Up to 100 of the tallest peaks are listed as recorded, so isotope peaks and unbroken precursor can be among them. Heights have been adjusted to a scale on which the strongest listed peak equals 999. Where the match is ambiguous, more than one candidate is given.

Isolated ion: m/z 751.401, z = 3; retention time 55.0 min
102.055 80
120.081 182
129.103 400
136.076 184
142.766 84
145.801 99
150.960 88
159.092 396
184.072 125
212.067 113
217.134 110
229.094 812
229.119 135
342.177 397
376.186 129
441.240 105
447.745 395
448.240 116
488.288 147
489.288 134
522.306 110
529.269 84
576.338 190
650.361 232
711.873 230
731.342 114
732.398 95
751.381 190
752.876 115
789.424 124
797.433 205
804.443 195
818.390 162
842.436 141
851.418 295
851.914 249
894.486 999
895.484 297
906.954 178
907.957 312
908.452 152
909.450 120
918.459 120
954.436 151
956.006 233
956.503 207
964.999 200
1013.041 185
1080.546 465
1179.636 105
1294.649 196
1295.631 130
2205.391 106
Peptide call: NNIVEFLKDVGEPFQFLSR (almost certain)
Theoretical neutral mass: 2251.1637 Da; Bond coverage: 10 of 18; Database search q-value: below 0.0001; Protein: histidine kinase (Celly_0422, F0RID1); Residues: 965-983; Protein's organism: Cellulophaga lytica; Precursor neutral mass: 2251.181 Da; Residues the ladder does not order: E5-L7, D9-V10, G11-E12, F16-R19
Peak assignments: 102.055 imm(E), 120.081 imm(F), 212.067 b2-17, 229.094 b2, 229.119 internal-VE, 342.177 b3, 376.186 internal-VEF, 441.240 b4, 447.745 y7^2, 522.306 y4, 650.361 y5, 711.873 y12^2, 797.433 y6, 894.486 y7, 895.484 y7+i, 956.006 y16^2, 956.503 y16^2+i, 1080.546 y9, 1294.649 y11

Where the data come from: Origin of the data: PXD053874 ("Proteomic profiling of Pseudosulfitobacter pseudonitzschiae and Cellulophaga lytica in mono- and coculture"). Species listed for the study: Cellulophaga lytica and Pseudosulfitobacter pseudonitzschiae. Sample details: material: cells from agar colonies; medium: RMAR agar (1.2% agar). Protease: trypsin. The fragmentation method was HCD, and the measurements were made on Orbitrap Exploris 480.